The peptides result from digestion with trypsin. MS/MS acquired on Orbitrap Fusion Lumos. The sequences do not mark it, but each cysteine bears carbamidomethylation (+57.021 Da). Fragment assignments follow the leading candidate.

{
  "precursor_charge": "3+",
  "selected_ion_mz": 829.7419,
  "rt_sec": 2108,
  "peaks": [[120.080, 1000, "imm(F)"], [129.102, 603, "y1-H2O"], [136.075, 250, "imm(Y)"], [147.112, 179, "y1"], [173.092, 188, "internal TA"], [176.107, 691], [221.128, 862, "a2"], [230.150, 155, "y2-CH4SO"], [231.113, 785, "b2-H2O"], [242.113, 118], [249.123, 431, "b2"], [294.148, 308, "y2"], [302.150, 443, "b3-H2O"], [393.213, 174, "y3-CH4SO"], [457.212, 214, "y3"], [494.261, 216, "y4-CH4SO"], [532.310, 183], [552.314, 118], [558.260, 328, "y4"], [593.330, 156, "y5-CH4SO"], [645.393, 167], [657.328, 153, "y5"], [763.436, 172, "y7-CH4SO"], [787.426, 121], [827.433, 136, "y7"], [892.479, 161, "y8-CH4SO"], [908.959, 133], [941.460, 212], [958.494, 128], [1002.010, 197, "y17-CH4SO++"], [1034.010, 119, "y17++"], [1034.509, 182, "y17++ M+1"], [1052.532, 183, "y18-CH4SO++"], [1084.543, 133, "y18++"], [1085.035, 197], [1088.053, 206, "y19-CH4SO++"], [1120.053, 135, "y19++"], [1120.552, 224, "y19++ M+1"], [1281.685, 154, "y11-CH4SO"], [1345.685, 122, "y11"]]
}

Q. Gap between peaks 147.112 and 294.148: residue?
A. Gap 147.036: methionine (M) with oxidation, residue mass 147.035.

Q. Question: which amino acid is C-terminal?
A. K, that is, lysine.

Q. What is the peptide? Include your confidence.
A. FTATSVEDYKFNKEGIVTYM[+15.9949]K
Posterior probability: 99%

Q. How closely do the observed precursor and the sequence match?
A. Theory gives m/z 829.7419; the error is then 0.0 ppm.

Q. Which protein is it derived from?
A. Uncharacterized protein (CTM59_11410, A0A2M8TIR9), residues 265 to 285; number of other genes with the same peptide: 12.

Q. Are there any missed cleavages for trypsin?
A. Cleavage did not occur after K10 and K13; the total is 2.

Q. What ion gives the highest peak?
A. At m/z 120.080: imm(F), corresponding to the immonium ion of phenylalanine.